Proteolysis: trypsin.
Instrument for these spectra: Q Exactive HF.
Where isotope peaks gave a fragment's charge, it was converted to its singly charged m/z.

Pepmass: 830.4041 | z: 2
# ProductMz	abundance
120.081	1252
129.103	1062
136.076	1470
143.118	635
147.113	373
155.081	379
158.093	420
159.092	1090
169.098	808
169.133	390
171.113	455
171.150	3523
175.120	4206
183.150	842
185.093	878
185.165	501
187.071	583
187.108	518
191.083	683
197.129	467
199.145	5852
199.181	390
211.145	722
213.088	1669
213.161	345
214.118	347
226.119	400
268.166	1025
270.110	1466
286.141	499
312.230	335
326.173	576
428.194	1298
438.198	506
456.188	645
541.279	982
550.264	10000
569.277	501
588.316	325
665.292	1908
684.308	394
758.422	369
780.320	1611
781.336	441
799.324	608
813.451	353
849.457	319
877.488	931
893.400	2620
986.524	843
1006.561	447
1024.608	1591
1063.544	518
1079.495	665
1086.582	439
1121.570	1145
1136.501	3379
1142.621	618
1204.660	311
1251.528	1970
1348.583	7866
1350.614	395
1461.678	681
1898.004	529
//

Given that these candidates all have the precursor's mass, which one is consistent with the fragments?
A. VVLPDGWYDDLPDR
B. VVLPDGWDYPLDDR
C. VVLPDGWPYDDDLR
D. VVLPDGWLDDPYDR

The answer is VVLPDGWLDDPYDR, option D. The counts of b and y ions that match are 9 for A, 9 for B, 9 for C and 12 for D.

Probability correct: 99%
Fragment annotation:
136.076  imm. Y
158.093  y(1)-NH3
159.092  imm. W
171.150  a(2)
175.120  y(1)
183.150  int(LP-CO)
185.093  int(PD-CO)
185.165  int(VL-CO)
199.145  b(2)
211.145  int(LP)
213.088  int(PD)
213.161  int(VL)
270.110  int(PDG)
312.230  b(3)
326.173  int(LPD)
438.198  y(7)-H2O++
456.188  int(PDGW)
550.264  y(4)
569.277  int(PDGWL)
665.292  y(5)
780.320  y(6)
893.400  y(7)
1079.495  y(8)
1136.501  y(9)
1251.528  y(10)
1348.583  y(11)
1461.678  y(12)